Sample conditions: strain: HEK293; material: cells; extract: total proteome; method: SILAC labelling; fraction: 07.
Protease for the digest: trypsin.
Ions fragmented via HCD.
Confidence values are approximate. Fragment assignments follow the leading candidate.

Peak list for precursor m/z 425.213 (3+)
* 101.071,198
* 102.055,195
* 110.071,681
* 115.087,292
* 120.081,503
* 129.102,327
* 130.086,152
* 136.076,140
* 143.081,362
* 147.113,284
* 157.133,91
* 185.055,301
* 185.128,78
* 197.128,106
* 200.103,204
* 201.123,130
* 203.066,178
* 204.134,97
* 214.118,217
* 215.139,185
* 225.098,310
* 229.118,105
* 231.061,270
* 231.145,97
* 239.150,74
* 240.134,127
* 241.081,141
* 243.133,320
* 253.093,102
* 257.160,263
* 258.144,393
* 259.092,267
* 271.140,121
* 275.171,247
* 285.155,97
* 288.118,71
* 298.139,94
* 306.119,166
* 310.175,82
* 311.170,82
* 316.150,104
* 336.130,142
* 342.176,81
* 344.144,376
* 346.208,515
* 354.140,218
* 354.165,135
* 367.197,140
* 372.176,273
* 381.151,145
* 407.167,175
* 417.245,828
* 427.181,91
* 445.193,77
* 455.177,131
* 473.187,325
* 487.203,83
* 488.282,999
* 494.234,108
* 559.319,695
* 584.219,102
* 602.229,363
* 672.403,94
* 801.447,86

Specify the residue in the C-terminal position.
Lysine, K.

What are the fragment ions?
y1 +K (147.113), y2 +Q (275.171), y3 +A (346.208), y4 +A (417.245), y5 +A (488.282), y6 +A (559.319), y7 +L (672.403), y8 +E (801.447), b2 +DD (231.061), b3 +L (344.144), b4 +E (473.187), b5 +E (602.229), y1-H2O (129.102), y1-NH3 (130.086), y2-H2O (257.160), y2-NH3 (258.144), b4-H2O (455.177), b5-H2O (584.219), a2 (203.066), a3 (316.150), a4 (445.193), int. AA-CO (115.087), int. AA (143.081), int. LA-CO (157.133), int. LA (185.128), int. AQ (200.103), int. DL-CO (201.123), int. AAA (214.118), int. LE-CO (215.139), int. DL (229.118), int. EE-H2O (241.081), int. LE (243.133), int. EE (259.092), int. AAQ (271.140), int. AAAA (285.155), int. AAAQ (342.176), int. LEE-H2O (354.165), int. LEE (372.176), int. DLEE (487.203), imm. Q (101.071), imm. E (102.055)

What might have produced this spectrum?
DDLEELAAAAQK (99%)

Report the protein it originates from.
Pseudouridylate synthase RPUSD2 (RPUSD2, Q8IZ73), residues 452 to 463.

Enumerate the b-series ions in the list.
b2, b3, b4 and b5.

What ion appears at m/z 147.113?
The peak at m/z 147.113 is assigned to y1, which represents the last residue (K), charge 1+.

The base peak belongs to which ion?
That's y5 at m/z 488.282, in other words the last 5 residues (AAAQK), charge 1+.